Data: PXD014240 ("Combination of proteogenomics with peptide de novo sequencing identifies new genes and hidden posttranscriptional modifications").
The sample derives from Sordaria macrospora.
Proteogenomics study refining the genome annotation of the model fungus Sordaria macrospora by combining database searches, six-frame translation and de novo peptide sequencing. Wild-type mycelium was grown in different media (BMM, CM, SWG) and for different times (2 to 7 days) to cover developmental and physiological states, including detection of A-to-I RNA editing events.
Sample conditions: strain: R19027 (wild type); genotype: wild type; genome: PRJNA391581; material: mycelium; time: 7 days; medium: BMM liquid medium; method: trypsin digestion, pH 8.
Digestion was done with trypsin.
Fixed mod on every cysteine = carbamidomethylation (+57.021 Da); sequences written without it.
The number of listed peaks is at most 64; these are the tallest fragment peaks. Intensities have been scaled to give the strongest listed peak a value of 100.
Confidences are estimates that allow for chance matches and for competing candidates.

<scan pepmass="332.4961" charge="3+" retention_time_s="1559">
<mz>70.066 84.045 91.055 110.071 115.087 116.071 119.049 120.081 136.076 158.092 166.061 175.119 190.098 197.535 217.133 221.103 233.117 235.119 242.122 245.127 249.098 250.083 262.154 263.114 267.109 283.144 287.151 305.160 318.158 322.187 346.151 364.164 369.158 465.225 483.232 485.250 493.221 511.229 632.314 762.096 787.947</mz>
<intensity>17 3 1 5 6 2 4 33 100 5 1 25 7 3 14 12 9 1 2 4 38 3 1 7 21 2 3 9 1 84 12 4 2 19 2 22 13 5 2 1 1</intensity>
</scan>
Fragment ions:
- 175.119: y1+
- 322.187: y2+
- 485.250: y3+
- 632.314: y4+
- 267.109: b2+
- 364.164: b3+
- 511.229: b4+
- 158.092: y1-NH3+
- 305.160: y2-NH3+
- 249.098: b2-H2O+
- 346.151: b3-H2O+
- 493.221: b4-H2O+
- 483.232: a4+
- 217.133: internal PF-CO
- 235.119: internal HP
- 245.127: internal PF
- 70.066: Imm-P
- 84.045: Imm-E-H2O
- 110.071: Imm-H
- 120.081: Imm-F
- 136.076: Imm-Y
Best candidate: EHPFYFR
Probability correct: 99%
Mods: none
Molecular formula: C49H62N12O11
Precursor mass error: +0.4 ppm
Matched intensity: 83%
Bonds covered: 5 of 6
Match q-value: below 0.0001
From protein: NMDA receptor-regulated protein 1 (SMACR_03026, A0A8S8ZTY5)
Protein's organism: Sordaria macrospora
Observed mass: 994.466 Da